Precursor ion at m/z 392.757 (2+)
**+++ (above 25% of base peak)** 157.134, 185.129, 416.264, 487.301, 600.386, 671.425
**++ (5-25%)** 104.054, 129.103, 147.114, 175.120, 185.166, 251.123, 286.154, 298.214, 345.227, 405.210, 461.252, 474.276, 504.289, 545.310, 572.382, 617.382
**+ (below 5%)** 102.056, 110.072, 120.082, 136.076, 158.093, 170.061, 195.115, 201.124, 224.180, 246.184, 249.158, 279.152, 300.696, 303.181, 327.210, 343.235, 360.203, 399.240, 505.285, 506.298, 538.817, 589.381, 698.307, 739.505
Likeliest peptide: IALAIQR (confidence 0.75) or LALALQR (confidence 0.20)
Mass alone cannot separate the I and L versions.
Explained peaks for the first candidate: y(1) = 175.120, y(2) = 303.181, y(3) = 416.264, y(4) = 487.301, y(5) = 600.386, y(5)²⁺ = 300.696, y(6) = 671.425, b(2) = 185.129, b(3) = 298.214, y(1)-NH3 = 158.093, y(2)-NH3 = 286.154, y(3)-NH3 = 399.240, a(2) = 157.134

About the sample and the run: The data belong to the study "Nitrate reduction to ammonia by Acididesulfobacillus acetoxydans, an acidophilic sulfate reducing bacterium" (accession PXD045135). This sample is of Acididesulfobacillus acetoxydans origin. Experimental condition: strain: DSM 29876; material: cells; medium: anoxic basal medium with glycerol and yeast extract; time: mid-exponential phase; treatment: nitrate as electron acceptor (20 mM nitrate). The peptides come from proteins digested with trypsin. Fragment spectra were generated by HCD and measured on Orbitrap Exploris 480.